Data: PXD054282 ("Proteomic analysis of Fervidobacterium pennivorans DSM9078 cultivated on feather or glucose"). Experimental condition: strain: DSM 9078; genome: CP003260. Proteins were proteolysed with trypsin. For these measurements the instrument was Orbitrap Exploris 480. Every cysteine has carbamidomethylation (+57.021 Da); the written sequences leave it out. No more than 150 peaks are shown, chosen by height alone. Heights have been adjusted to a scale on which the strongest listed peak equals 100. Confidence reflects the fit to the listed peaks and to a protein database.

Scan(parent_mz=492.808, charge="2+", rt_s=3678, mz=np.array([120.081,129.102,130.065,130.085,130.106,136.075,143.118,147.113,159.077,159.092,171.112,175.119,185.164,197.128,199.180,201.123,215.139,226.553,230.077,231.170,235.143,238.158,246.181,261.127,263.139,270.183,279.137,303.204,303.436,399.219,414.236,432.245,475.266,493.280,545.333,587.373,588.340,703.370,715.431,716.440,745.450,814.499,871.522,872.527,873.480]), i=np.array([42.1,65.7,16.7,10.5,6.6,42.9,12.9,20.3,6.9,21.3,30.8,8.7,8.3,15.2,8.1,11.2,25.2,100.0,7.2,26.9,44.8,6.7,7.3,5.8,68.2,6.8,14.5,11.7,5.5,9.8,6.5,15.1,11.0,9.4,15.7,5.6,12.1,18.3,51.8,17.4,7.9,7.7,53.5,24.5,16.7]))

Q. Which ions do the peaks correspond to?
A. 147.113: y1, 246.181: y2, 303.204: y3, 432.245: y4, 545.333: y5, 715.431: y7, 814.499: y8, 871.522: y9, 171.112: b2, 270.183: b3, 129.102: y1-H2O, 130.085: y1-NH3, 414.236: y4-H2O, 143.118: a2, 130.106: y1-H2O 13C, 716.440: y7 13C, 872.527: y9 13C

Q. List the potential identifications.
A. IGVGIIEGVK 99%

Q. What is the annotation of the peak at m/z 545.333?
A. m/z 545.333 is identified as y5, representing the last 5 residues (IEGVK), charge 1+.

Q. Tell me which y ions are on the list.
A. y1, y2, y3, y4, y5, y7, y8 and y9.